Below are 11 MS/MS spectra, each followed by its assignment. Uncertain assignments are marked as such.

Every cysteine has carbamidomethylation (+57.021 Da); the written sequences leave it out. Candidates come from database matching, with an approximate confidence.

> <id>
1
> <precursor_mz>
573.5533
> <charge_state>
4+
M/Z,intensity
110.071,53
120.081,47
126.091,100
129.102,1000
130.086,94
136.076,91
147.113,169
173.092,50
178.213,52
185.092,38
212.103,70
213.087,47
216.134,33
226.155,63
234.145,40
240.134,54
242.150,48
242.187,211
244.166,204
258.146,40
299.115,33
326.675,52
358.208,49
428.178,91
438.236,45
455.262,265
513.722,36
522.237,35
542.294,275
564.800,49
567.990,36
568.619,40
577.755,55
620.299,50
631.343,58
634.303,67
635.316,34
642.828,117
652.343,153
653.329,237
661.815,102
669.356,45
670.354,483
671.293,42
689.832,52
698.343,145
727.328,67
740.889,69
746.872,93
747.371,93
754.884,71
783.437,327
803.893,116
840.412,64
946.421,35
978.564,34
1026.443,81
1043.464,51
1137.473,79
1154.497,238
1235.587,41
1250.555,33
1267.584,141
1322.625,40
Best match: IKPNTN[Deamidated]PKEEDQIIQSPNPK
Confidence: tentative
Alternatives: IKPN[Deamidated]TNPKEEDQIIQSPNPK (tentative)
Labelled peaks for the first candidate: {"y1": 147.113, "y2": 244.166, "y3": 358.208, "y4": 455.262, "y5": 542.294, "y6": 670.354, "y7": 783.437, "b2": 242.187, "b6": 669.356, "b12(2+)": 698.343, "b13(2+)": 754.884, "y1-18": 129.102, "y1-17": 130.086, "y2-18": 226.155, "y4-17": 438.236, "y6-17": 653.329, "b12-17(2+)": 689.832, "internal SP": 185.092, "internal PN": 212.103, "internal N[Deamidated]P": 213.087, "internal KE-18": 240.134, "internal QI": 242.150, "internal KE": 258.146, "internal PNTN[Deamidated]": 428.178, "internal PKEEDQ": 727.328}

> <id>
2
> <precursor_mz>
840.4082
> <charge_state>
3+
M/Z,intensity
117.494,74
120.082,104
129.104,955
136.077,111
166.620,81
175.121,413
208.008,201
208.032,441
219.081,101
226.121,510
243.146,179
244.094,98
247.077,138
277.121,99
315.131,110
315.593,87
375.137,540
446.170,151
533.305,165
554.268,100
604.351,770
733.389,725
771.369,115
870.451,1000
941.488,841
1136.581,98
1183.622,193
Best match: unassigned

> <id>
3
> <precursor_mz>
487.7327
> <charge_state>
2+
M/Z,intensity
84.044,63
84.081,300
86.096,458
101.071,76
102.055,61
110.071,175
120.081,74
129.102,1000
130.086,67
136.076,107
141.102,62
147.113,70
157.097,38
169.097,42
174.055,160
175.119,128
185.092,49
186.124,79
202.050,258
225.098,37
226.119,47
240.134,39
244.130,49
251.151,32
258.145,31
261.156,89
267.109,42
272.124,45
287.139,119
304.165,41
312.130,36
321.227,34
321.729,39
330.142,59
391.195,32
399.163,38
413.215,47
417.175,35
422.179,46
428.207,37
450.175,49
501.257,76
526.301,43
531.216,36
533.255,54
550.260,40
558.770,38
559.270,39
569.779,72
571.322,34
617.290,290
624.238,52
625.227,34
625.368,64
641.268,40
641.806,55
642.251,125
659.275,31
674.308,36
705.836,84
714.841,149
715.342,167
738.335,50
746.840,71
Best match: unassigned

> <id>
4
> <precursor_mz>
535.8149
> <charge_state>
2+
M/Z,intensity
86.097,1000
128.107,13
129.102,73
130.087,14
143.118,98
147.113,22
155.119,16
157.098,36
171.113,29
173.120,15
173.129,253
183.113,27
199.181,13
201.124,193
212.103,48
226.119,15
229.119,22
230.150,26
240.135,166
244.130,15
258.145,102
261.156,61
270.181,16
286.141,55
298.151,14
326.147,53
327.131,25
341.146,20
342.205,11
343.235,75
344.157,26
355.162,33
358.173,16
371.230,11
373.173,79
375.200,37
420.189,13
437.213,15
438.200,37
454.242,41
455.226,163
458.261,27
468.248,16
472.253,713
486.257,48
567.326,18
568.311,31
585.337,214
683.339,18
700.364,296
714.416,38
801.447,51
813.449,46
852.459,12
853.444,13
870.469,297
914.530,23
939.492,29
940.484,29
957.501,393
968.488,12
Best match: IRN[Deamidated]SLPNKK
Confidence: fairly confident
Modifications: deamidation on N3 | Precursor mass error: -8.5 ppm
Labelled peaks: {"y1": 147.113, "y7": 801.447, "b4": 472.253, "b5": 585.337, "y1-18": 129.102, "y1-17": 130.087, "y8-17": 940.484, "b4-18": 454.242, "b4-17": 455.226, "b5-18": 567.326, "b5-17": 568.311, "internal SL-28": 173.129, "internal SL-18": 183.113, "internal SL": 201.124, "internal PN": 212.103, "immonium L/I": 86.097}

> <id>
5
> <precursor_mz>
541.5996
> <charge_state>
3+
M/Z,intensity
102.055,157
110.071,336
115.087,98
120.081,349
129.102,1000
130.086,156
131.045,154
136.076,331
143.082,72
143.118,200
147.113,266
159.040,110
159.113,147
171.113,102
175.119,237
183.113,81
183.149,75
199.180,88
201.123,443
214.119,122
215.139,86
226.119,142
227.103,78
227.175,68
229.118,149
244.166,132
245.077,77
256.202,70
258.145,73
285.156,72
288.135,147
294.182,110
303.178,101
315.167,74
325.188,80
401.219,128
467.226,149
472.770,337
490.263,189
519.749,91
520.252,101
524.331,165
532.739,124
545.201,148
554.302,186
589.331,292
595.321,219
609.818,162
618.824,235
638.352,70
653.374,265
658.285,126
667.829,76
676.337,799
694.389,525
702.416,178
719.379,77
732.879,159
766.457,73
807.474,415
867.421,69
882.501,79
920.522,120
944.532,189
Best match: [Acetyl]-DLDEYHIVKYER at M+1
Confidence: confident
Modifications: acetylation on the N-terminus
Labelled peaks: {"y1": 175.119, "y3": 467.226, "y4": 595.321, "y5": 694.389, "y6": 807.474, "y7": 944.532, "y7(2+)": 472.770, "y8(2+)": 554.302, "y9(2+)": 618.824, "y10(2+)": 676.337, "y11(2+)": 732.879, "y9-18(2+)": 609.818, "y10-17(2+)": 667.829, "internal DEYH": 545.201, "immonium E": 102.055, "immonium H": 110.071, "immonium Y": 136.076}

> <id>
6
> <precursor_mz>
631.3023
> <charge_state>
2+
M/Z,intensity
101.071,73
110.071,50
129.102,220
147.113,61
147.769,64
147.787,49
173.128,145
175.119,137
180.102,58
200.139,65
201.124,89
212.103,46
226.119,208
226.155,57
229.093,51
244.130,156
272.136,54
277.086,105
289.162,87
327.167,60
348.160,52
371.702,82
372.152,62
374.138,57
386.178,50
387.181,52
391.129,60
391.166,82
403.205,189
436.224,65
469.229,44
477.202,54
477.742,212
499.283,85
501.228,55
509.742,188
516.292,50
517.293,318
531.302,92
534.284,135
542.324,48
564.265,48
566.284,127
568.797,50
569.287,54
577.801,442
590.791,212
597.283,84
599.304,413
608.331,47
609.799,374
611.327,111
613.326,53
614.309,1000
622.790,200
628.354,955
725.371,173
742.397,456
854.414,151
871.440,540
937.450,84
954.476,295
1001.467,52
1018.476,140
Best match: [Acetyl]-SLM[Oxidation]ENPKNNR at M+1
Confidence: fairly confident
Modifications: acetylation on the N-terminus and oxidation on M3
Labelled peaks: {"y1": 175.119, "y2": 289.162, "y3": 403.205, "y4": 531.302, "y5": 628.354, "y6": 742.397, "y6(2+)": 371.702, "y7": 871.440, "y7(2+)": 436.224, "y8": 1018.476, "y8(2+)": 509.742, "y9(2+)": 566.284, "y2-17": 272.136, "y3-17": 386.178, "y5-17": 611.327, "y6-17": 725.371, "y7-17": 854.414, "y8-64": 954.476, "y8-64(2+)": 477.742, "y8-17(2+)": 501.228, "y9-64(2+)": 534.284, "internal M[Oxidation]EN": 391.129}

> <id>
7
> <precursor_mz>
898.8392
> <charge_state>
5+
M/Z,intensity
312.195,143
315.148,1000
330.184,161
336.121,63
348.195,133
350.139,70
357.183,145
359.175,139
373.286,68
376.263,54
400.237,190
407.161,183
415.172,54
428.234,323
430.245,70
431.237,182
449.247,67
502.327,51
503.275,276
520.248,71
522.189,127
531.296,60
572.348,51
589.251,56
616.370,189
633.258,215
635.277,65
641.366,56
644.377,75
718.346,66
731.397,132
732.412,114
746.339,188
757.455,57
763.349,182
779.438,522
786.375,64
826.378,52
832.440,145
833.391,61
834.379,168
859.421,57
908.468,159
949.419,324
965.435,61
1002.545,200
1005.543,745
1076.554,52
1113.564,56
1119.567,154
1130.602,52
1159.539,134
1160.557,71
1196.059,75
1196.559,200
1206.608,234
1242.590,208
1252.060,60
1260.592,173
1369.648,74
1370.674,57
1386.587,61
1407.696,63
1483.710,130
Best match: unidentified

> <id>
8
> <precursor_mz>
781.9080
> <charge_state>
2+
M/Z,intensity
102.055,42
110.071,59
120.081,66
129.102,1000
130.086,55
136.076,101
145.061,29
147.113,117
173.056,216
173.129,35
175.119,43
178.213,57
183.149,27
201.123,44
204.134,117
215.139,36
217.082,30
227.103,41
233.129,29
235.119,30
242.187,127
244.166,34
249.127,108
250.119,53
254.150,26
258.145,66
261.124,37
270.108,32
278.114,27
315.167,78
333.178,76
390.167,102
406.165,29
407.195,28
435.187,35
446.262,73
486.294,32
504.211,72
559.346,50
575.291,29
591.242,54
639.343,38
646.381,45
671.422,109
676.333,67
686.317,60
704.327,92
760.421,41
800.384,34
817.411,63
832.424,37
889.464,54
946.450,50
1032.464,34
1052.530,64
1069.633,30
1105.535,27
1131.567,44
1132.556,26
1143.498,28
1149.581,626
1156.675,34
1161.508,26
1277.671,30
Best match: [Acetyl]-ELKPYENSLIEGK at M+1
Confidence: confident
Modifications: acetylation on the N-terminus
Labelled peaks: {"y1": 147.113, "y2": 204.134, "y3": 333.178, "y4": 446.262, "y5": 559.346, "y6": 646.381, "y7": 760.421, "y8": 889.464, "y9": 1052.530, "y10": 1149.581, "y10(2+)": 575.291, "y11": 1277.671, "y11(2+)": 639.343, "y1-18": 129.102, "y1-17": 130.086, "y3-18": 315.167, "y10-18": 1131.567, "y10-17": 1132.556, "internal PYE": 390.167, "internal PYEN": 504.211, "internal PYENS": 591.242, "internal PYENSL": 704.327, "immonium E": 102.055, "immonium Y": 136.076}

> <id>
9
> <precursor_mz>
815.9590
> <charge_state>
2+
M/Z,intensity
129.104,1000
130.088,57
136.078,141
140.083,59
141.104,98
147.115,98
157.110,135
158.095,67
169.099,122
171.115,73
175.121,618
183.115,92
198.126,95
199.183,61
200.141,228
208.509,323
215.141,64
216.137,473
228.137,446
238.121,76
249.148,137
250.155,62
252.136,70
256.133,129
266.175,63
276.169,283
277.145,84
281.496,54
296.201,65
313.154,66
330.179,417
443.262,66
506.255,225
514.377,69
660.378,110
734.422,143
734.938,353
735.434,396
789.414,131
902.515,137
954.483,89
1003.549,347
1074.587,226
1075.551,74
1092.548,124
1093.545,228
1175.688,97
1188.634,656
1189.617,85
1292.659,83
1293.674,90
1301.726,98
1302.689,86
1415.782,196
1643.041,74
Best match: no peptide assigned

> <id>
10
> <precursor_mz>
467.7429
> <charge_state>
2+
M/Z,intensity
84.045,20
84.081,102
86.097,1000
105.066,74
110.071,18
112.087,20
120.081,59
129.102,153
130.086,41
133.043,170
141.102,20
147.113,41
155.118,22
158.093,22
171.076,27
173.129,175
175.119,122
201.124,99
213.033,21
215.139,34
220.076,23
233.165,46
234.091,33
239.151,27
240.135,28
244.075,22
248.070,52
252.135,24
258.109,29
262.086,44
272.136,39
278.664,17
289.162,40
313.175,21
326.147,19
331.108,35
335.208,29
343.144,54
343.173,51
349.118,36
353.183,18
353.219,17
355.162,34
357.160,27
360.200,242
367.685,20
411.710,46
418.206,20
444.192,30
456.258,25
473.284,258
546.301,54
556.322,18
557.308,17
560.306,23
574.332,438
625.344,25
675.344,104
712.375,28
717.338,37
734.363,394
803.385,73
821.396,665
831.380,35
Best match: VTNM[Oxidation]GIQR
Confidence: fairly confident
Alternatives: VTNM[Oxidation]IGQR (doubtful)
Modifications: oxidation on M4 | Precursor mass error: +1.1 ppm
Labelled peaks for the first candidate: {"y1": 175.119, "y4": 473.284, "y6": 734.363, "y6(2+)": 367.685, "y7(2+)": 418.206, "b2": 201.124, "y1-17": 158.093, "y4-17": 456.258, "y5-64": 556.322, "y6-17": 717.338, "b4-18": 444.192, "a2": 173.129, "immonium Q-17": 84.045, "immonium L/I": 86.097, "immonium R-17": 112.087}

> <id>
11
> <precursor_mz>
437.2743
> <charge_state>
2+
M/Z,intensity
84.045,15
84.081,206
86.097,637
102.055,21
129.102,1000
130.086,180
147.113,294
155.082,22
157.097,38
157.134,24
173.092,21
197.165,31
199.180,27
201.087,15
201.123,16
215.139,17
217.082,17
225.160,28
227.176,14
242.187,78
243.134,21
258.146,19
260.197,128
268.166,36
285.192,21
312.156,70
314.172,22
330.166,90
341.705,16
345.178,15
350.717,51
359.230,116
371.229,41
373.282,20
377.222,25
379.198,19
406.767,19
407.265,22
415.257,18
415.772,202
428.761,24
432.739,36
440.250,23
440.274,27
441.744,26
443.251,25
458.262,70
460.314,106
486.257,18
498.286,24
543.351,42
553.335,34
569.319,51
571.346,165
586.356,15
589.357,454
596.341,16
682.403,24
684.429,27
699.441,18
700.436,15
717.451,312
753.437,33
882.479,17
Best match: [Acetyl]-LKESIIK at M+1
Confidence: fairly confident
Modifications: acetylation on the N-terminus
Labelled peaks: {"y1": 147.113, "y2": 260.197, "y3": 373.282, "y4": 460.314, "y5": 589.357, "y6": 717.451, "y6(2+)": 359.230, "y1-18": 129.102, "y1-17": 130.086, "y2-18": 242.187, "y5-18": 571.346, "y6-18": 699.441, "y6-17(2+)": 350.717, "internal II-28": 199.180, "internal SI": 201.123, "internal ES": 217.082, "internal II": 227.176, "internal KE": 258.146, "internal ESI-18": 312.156, "internal ESI": 330.166, "internal KES": 345.178, "internal ESII": 443.251, "internal KESI": 458.262, "immonium E-18": 84.045, "immonium K-17": 84.081, "immonium L/I": 86.097, "immonium E": 102.055, "y6-18 iso1": 700.436}

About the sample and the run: Species: Borreliella burgdorferi. Proteome resource for common Borrelia burgdorferi isolates, built from total proteome, secretome and membrane proteome datasets of laboratory and infective isolates grown under different conditions. These runs cover B31 in stationary phase, surface-biotinylated membrane proteome of B31-5A4, and a high pH fractionated total proteome of B31-5A4. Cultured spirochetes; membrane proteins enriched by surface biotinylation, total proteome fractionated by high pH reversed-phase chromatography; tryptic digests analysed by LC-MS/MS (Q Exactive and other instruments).